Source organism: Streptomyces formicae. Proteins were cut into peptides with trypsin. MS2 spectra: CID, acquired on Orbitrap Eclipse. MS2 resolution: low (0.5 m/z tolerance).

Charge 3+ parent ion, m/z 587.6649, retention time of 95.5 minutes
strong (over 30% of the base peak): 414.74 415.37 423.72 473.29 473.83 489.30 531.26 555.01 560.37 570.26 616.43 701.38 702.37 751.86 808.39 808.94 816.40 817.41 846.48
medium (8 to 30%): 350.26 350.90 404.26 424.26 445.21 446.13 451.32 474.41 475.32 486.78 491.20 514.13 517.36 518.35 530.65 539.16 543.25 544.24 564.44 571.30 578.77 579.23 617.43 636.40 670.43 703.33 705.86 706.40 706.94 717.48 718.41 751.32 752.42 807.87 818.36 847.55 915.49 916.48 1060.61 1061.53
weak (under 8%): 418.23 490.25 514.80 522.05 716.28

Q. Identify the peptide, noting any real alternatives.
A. (tmtpro)-VIVTEVDPIC(cam)ALQ
Assignment confidence: firm, 99%

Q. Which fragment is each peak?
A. 491.20 (y(4)+), 701.38 (y(6)+), 816.40 (y(7)+), 915.49 (y(8)+), 404.26 (b(1)+), 517.36 (b(2)+), 616.43 (b(3)+), 717.48 (b(4)+), 846.48 (b(5)+), 473.29 (b(6)++), 1060.61 (b(7)+), 531.26 (b(7)++), 716.28 (b(10)++), 751.86 (b(11)++), 808.39 (b(12)++), 522.05 (b(7)-H2O++), 489.30 (a(2)+), 518.35 (b(2)+ M+1), 617.43 (b(3)+ M+1)

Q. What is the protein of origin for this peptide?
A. Adenosylhomocysteinase (ahcY, A0A291Q9P7), residues 290 to 302.

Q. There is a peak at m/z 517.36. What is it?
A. m/z 517.36 = b(2)+; the first 2 residues (VI), charge 1+.

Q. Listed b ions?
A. b1, b2, b3, b4, b5, b6, b7, b10, b11 and b12.

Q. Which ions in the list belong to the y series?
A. y4, y6, y7 and y8.